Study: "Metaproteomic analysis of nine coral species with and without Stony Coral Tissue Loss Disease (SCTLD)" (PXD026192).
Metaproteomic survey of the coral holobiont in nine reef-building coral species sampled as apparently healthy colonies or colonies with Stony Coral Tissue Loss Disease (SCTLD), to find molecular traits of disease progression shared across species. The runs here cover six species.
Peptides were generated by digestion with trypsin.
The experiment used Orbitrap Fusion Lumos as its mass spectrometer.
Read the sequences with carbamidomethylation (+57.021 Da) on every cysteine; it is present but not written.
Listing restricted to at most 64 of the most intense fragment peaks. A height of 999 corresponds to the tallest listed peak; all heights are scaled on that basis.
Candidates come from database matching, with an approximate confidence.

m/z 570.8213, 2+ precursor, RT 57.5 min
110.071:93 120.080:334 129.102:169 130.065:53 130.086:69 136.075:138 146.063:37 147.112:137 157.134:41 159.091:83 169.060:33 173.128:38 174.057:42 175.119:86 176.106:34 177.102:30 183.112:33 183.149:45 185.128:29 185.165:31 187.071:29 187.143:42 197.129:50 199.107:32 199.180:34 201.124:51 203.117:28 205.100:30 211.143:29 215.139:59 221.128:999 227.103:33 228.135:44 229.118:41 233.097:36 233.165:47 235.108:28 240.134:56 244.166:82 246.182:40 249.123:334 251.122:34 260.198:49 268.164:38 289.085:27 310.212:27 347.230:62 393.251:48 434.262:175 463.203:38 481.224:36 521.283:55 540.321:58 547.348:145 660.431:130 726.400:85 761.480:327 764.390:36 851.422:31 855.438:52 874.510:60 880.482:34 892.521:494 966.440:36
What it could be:
* TFMTILSSLK, probability 0.99
Theoretical neutral mass: 1139.6260 Da | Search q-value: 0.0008 | Neutral mass: 1139.628 Da | Stretches of unproven order: T1-F2
Matched peaks:
y1 147.112
y2 260.198
y3 347.230
y4 434.262
y5 547.348
y6 660.431
y7 761.480
y8 892.521
b2 249.123
y1-H2O 129.102
y1-NH3 130.086
y8-H2O 874.510
b4-H2O 463.203
a2 221.128
int. LS-CO 173.128
int. LS-H2O 183.112
int. TI-CO 187.143
int. TI-H2O 197.129
int. LS 201.124
int. MT-CO 205.100
int. TI 215.139
int. MT 233.097
F immonium 120.080
Looks chimeric with: EGVEWFFVK [z=2] - b2 187.071, y2 246.182, y3 393.251, y4 540.321, y5 726.400, y6 855.438